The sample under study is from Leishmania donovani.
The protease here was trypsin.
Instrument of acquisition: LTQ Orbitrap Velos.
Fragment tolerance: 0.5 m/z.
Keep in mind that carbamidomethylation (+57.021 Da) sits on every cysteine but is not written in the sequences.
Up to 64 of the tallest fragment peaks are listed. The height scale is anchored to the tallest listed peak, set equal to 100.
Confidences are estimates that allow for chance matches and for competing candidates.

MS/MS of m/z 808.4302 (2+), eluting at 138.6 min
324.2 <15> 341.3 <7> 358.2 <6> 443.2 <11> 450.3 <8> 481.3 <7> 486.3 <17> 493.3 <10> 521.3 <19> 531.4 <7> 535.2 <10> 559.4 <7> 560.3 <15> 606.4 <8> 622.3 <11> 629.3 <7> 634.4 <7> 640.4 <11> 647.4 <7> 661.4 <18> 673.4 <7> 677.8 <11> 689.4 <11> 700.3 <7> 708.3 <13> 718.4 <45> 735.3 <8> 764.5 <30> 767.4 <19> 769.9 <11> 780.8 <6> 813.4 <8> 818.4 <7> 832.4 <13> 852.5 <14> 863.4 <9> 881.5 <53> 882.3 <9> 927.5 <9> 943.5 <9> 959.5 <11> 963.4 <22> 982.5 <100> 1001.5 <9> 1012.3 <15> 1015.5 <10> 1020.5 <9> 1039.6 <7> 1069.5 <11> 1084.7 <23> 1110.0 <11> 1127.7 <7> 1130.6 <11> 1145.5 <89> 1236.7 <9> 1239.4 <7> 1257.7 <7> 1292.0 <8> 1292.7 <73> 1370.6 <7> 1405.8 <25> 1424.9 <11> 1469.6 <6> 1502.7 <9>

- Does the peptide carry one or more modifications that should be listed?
  No, nothing to report.

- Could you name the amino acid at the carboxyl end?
  Lysine [K].

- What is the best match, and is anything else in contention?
  IPIFYTYGTAGGEVK
Confidence in the match: 99%
Alternatives: nothing close

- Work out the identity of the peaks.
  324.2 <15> [b3+] 341.3 <7> [?] 358.2 <6> [y3-NH3+] 443.2 <11> [a4+] 450.3 <8> [?] 481.3 <7> [?] 486.3 <17> [?] 493.3 <10> [?] 521.3 <19> [?] 531.4 <7> [?] 535.2 <10> [?] 559.4 <7> [?] 560.3 <15> [y6+] 606.4 <8> [a5+] 622.3 <11> [?] 629.3 <7> [?] 634.4 <7> [b5+] 640.4 <11> [?] 647.4 <7> [?] 661.4 <18> [y7+] 673.4 <7> [?] 677.8 <11> [?] 689.4 <11> [?] 700.3 <7> [y8-H2O+] 708.3 <13> [?] 718.4 <45> [y8+] 735.3 <8> [b6+] 764.5 <30> [?] 767.4 <19> [?] 769.9 <11> [?] 780.8 <6> [?] 813.4 <8> [?] 818.4 <7> [?] 832.4 <13> [?] 852.5 <14> [?] 863.4 <9> [y9-H2O+] 881.5 <53> [y9+] 882.3 <9> [y9+ M+1] 927.5 <9> [a8+] 943.5 <9> [?] 959.5 <11> [?] 963.4 <22> [?] 982.5 <100> [y10+] 1001.5 <9> [?] 1012.3 <15> [?] 1015.5 <10> [?] 1020.5 <9> [?] 1039.6 <7> [?] 1069.5 <11> [?] 1084.7 <23> [?] 1110.0 <11> [?] 1127.7 <7> [b10+] 1130.6 <11> [?] 1145.5 <89> [y11+] 1236.7 <9> [?] 1239.4 <7> [?] 1257.7 <7> [?] 1292.0 <8> [?] 1292.7 <73> [y12+] 1370.6 <7> [b13+] 1405.8 <25> [y13+] 1424.9 <11> [?] 1469.6 <6> [b14+] 1502.7 <9> [y14+]

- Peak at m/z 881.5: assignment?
  mz=881.5; ion=y9+; description=the last 9 residues (YGTAGGEVK), charge 1+

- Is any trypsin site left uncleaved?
  Zero missed sites.

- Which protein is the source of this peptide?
  Aminopeptidase (CGC20_4725, A0A504XXI2), residues 511 to 525; the same sequence is also encoded elsewhere (other genes: 2).

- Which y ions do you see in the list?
  y6, y7, y8, y9, y10, y11, y12, y13 and y14.